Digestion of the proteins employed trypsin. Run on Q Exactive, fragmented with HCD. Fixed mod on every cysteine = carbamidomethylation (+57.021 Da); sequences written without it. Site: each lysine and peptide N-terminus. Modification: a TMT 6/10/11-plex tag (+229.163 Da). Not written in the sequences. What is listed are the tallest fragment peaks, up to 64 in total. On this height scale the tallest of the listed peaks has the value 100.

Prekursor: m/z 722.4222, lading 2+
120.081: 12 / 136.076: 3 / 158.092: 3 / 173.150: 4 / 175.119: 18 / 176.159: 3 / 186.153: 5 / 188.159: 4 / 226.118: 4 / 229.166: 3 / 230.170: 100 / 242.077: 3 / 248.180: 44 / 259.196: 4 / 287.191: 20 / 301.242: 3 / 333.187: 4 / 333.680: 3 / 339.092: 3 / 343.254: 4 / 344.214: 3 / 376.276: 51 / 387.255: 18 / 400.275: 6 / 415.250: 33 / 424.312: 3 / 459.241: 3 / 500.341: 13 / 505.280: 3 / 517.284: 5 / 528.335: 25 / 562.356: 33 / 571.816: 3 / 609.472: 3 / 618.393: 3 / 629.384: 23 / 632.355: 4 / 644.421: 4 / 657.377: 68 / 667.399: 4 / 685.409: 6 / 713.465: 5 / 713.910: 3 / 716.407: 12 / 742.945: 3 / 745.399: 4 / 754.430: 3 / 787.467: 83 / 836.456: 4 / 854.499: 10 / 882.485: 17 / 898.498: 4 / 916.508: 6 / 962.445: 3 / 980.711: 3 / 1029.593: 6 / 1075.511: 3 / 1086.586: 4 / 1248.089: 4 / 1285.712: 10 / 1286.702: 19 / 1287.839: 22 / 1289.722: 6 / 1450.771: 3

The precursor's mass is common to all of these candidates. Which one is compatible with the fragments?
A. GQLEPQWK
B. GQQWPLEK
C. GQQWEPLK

A: GQLEPQWK.

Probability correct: 0.99
Labelled peaks:
int(PQ) 226.118
intact tag 230.170
a1 259.196
b1 287.191
y1 376.276
a2 387.255
b2 415.250
a3 500.341
b3 528.335
y2 562.356
a4 629.384
b4 657.377
precursor-NH3^2+ 713.910
b5 754.430
y4 787.467
a6 854.499
b6 882.485
y5-H2O 898.498
y5 916.508
y6 1029.593